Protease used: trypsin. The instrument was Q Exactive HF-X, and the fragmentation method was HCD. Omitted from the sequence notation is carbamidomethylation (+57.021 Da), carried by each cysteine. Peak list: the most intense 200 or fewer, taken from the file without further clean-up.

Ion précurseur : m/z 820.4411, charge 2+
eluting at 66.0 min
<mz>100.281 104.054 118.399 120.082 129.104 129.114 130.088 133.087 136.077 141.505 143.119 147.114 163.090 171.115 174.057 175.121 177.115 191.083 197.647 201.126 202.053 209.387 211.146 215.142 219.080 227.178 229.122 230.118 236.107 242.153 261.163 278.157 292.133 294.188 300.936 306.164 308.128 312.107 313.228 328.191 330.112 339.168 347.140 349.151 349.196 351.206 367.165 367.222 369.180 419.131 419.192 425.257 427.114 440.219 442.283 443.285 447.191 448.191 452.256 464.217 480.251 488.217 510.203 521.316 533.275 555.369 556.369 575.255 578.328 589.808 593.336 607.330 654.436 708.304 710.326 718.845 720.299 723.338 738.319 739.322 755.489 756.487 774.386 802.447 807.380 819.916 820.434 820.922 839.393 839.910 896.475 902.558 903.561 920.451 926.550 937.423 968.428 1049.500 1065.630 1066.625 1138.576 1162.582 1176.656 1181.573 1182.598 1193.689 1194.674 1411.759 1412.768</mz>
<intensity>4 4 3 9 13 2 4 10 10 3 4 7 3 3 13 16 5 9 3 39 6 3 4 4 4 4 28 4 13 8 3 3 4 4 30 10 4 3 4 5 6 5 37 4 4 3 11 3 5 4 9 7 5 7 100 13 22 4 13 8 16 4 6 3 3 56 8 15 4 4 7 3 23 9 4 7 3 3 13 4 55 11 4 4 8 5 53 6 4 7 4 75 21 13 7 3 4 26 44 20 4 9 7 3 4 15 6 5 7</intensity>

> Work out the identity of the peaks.
- y4, 442.283
- y8, 902.558
- y5, 555.369
- y7, 755.489
- parent²⁺, 820.434
- y9, 1065.630
- a2, 201.126
- W(+31.99)Q internal, 347.140
- b2, 229.122
- y6, 654.436
- b3, 447.191
- y8 isotope, 903.561
- y9 isotope, 1066.625
- y1, 175.121
- y10, 1193.689
- b4, 575.255
- b5, 738.319
- y4 isotope, 443.285
- y7 isotope, 756.487
- Y immonium, 136.077
- F immonium, 120.082
- y5 isotope, 556.369
- y4-NH3, 425.257
- y10-NH3, 1176.656
- y11 isotope, 1412.768
- W(+31.99)QY internal, 510.203
- y11, 1411.759
- QY internal, 292.133
- a5, 710.326
- LP internal, 211.146
- b7-H2O, 968.428
- b5 isotope, 739.322
- b3 isotope, 448.191
- GI-CO internal, 143.119
- b9-NH3, 1181.573
- GI internal, 171.115
- R immonium, 129.114

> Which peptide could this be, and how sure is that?
- DIW(+31.99)QYFTVLPGIR (0.90)

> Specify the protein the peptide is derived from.
GMP synthase [glutamine-hydrolyzing] (guaA, A0A5F0MV55, Carnobacterium divergens), residues 430 to 442.

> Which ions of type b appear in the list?
b2, b3, b4 and b5.

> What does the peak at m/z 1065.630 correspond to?
That peak, m/z 1065.630, is y9: the last 9 residues (YFTVLPGIR), charge 1+.

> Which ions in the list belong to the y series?
y1, y4, y5, y6, y7, y8, y9, y10 and y11.